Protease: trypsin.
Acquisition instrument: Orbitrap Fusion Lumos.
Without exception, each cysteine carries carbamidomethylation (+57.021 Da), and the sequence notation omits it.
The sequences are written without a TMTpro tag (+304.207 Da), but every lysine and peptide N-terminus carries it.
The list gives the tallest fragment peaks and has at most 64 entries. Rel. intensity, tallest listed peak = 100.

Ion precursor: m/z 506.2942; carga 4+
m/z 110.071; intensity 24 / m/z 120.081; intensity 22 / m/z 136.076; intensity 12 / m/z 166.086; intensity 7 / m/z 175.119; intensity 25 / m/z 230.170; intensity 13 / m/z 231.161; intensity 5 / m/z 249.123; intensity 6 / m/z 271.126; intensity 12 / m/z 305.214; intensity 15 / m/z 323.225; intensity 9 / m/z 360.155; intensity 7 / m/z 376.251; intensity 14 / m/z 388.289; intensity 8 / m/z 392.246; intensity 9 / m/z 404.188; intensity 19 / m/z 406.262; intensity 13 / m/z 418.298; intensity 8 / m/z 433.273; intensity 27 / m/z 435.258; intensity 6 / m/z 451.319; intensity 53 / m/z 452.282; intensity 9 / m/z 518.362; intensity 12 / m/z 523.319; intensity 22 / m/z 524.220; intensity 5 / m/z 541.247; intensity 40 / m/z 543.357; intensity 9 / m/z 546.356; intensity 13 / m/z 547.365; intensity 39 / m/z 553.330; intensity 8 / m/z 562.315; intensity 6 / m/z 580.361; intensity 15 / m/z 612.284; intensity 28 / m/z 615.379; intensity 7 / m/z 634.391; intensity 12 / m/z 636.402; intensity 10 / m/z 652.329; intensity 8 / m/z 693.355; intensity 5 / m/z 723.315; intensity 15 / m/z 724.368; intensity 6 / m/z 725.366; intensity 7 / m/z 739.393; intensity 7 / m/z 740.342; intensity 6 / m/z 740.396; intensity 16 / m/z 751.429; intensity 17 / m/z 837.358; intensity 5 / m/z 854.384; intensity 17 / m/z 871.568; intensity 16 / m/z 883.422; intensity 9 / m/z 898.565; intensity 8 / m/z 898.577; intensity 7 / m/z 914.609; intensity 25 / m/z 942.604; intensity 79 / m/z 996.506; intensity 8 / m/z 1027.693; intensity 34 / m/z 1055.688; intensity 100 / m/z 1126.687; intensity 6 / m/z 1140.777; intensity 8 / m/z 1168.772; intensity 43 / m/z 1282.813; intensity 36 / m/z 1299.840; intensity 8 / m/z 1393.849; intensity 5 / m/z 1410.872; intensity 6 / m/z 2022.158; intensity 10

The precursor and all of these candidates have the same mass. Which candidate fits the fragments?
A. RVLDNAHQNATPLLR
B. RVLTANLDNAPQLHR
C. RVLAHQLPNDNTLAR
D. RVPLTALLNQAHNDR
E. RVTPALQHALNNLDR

Selected: D, RVPLTALLNQAHNDR.

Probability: 0.99
What each peak is:
m/z 110.071: imm H
m/z 175.119: y1+
m/z 231.161: b1++
m/z 271.126: y4++
m/z 305.214: cleaved tag
m/z 404.188: y3+
m/z 524.220: y4-NH3+
m/z 541.247: y4+
m/z 543.357: b2-NH3+
m/z 612.284: y5+
m/z 723.315: y6-NH3+
m/z 740.342: y6+
m/z 837.358: y7-NH3+
m/z 854.384: y7+
m/z 871.568: b5+
m/z 914.609: a6+
m/z 942.604: b6+
m/z 1027.693: a7+
m/z 1055.688: b7+
m/z 1140.777: a8+
m/z 1168.772: b8+
m/z 1282.813: b9+
m/z 1393.849: b10-NH3+
m/z 1410.872: b10+
m/z 2022.158: parent+